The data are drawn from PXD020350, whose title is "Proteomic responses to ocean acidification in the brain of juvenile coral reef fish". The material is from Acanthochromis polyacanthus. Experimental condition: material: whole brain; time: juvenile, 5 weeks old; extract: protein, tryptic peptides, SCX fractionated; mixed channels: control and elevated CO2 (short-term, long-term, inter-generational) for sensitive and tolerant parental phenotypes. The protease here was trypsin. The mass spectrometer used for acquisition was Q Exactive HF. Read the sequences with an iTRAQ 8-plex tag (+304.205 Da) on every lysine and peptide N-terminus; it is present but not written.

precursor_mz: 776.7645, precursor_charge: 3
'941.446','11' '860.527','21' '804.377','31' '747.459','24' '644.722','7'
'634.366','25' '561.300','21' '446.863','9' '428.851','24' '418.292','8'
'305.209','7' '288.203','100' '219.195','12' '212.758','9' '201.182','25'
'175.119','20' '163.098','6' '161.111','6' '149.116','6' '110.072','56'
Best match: LTDIIVSEVLHGADGTDIR
Conf.: 99%
Other contenders: nothing close
Chemical formula: C94[13C]7H170N27[15N]O34; Calculated mass: 2327.2639 Da; Mass error: +3.3 ppm; Bonds covered: 9 of 18; From protein: N-acetyltaurine hydrolase (A0A3Q1F0R4); Precursor neutral mass: 2327.272 Da
Fragment matches: 110.07 is H immonium, 175.12 is y1, 288.20 is y2, 305.21 is cleaved tag, 418.29 is b1, 561.30 is y5, 634.37 is b3, 747.46 is b4, 804.38 is y8, 860.53 is b5, 941.45 is y9